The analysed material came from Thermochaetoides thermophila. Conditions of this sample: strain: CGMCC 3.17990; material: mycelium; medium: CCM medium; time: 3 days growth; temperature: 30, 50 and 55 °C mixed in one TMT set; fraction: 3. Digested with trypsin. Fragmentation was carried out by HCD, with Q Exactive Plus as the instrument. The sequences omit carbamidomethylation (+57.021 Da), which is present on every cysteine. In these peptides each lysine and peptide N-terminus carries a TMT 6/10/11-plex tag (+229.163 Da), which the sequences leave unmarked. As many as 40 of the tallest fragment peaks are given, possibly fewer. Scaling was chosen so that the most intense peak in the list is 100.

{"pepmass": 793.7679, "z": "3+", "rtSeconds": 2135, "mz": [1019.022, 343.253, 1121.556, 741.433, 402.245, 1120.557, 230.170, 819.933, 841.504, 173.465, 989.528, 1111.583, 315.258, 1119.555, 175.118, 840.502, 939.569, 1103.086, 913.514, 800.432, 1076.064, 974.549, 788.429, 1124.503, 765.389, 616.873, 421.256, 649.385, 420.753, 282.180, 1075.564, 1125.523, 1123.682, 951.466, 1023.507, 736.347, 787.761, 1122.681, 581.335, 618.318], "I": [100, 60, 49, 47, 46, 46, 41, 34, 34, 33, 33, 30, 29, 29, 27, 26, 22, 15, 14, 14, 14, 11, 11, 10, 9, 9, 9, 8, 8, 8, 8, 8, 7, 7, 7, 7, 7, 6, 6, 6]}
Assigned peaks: none made
Best match: none found
Observed mass: 2378.282 Da